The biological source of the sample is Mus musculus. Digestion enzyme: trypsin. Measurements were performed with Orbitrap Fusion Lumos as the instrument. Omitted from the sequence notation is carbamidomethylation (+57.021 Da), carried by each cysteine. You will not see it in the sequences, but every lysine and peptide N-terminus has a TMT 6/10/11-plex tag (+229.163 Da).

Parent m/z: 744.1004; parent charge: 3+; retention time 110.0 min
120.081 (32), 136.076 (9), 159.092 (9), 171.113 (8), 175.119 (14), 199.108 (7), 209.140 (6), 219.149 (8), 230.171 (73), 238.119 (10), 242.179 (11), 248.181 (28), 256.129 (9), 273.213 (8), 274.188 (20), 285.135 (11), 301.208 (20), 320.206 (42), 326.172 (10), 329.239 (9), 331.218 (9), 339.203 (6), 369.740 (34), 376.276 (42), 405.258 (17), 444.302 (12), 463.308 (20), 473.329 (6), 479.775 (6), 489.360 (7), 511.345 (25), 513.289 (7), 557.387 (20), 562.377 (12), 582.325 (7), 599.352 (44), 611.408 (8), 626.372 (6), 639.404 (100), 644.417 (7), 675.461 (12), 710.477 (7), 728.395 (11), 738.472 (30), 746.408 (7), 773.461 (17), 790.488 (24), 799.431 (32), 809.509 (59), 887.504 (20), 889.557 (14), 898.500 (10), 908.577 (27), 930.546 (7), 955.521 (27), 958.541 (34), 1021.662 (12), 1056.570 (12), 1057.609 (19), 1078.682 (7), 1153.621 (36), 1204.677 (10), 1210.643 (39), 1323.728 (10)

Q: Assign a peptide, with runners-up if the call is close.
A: TLISENAVFHVDLVSK - 0.99

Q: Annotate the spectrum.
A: 120.081 is immonium F | 230.171 is cleaved tag | 331.218 is b1 | 376.276 is y1 | 444.302 is b2 | 463.308 is y2 | 557.387 is b3 | 562.377 is y3 | 644.417 is b4 | 675.461 is y4 | 773.461 is b5 | 790.488 is y5 | 887.504 is b6 | 889.557 is y6 | 930.546 is a7 | 958.541 is b7 | 1057.609 is b8 | 1204.677 is b9 | 1323.728 is b10-H2O

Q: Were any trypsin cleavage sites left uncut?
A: No missed sites.

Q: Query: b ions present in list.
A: b1, b2, b3, b4, b5, b6, b7, b8 and b9.

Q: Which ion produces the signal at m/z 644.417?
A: m/z 644.417 is assigned as b4, that is, the first 4 residues (TLIS), charge 1+.

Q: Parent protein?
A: Leucine--tRNA ligase, cytoplasmic (Lars1, Q8BMJ2), residues 1141 to 1156.